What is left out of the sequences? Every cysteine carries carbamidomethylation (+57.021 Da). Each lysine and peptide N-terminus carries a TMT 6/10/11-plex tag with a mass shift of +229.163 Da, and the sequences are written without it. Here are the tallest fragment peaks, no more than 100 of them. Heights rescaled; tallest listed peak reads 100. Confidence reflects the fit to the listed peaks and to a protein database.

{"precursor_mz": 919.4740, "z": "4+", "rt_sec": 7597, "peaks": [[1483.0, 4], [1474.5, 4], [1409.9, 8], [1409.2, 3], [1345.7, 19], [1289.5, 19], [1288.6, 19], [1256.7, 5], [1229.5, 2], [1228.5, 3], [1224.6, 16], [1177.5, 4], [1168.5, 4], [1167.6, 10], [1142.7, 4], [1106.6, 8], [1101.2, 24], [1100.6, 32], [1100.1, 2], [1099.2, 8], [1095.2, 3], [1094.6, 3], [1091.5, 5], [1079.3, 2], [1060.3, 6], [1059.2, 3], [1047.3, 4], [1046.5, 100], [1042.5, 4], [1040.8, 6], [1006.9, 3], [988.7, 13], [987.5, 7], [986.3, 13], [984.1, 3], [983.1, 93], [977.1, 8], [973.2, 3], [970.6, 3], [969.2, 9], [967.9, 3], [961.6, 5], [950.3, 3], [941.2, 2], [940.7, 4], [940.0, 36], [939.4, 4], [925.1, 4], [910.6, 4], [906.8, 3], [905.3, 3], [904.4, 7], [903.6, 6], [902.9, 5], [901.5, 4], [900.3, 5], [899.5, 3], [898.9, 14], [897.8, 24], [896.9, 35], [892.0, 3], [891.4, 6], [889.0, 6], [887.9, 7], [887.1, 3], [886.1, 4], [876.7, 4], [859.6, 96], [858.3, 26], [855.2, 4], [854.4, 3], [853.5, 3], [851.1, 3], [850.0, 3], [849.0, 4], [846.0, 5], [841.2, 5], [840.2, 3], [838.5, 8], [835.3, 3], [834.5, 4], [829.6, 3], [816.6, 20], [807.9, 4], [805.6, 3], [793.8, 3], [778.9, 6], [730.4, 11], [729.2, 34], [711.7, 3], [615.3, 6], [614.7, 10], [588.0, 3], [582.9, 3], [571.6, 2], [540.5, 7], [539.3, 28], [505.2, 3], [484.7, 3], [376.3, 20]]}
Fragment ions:
376.3  y(1)+
539.3  y(2)+
729.2  y(3)+
858.3  y(4)+
986.3  y(5)+
967.9  y(13)++
1345.7  y(19)++
1288.6  b(19)++
859.6  b(19)+++
1409.2  b(21)++
940.0  b(21)+++
983.1  b(22)+++
1046.5  b(23)+++
1100.6  b(24)+++
816.6  y(17)+++ or b(18)+++
1167.6  y(16)++ or b(17)++
1224.6  y(17)++ or b(18)++
540.5  y(2)+ isotope
730.4  y(3)+ isotope
987.5  y(5)+ isotope
Suggested sequence: LRPEM(+15.99)LQDLRENTEFSELELQEW(+3.99)YK (moderate, 80%) / LRP(+15.99)EMLQDLRENTEFSELELQEW(+3.99)YK (very weak, 10%)
Source protein: Neuron-specific calcium-binding protein hippocalcin (Hpca, P84075)

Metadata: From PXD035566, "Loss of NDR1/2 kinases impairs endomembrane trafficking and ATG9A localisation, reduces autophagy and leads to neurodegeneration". The sample originates from Mus musculus. The sample: strain: C57BL/6J background; material: hippocampus; time: postnatal day 20; extract: total proteome (phospho-enrichment flow-through), high-pH reversed-phase fraction; tmt mix: 5 control and 5 Ndr1/2 double knockout hippocampi; fraction: high-pH fraction 4. Proteolysis: trypsin. The instrument in this experiment was Orbitrap Eclipse; ions were fragmented by CID. Fragments were measured at unit resolution, so match them within 0.5 m/z.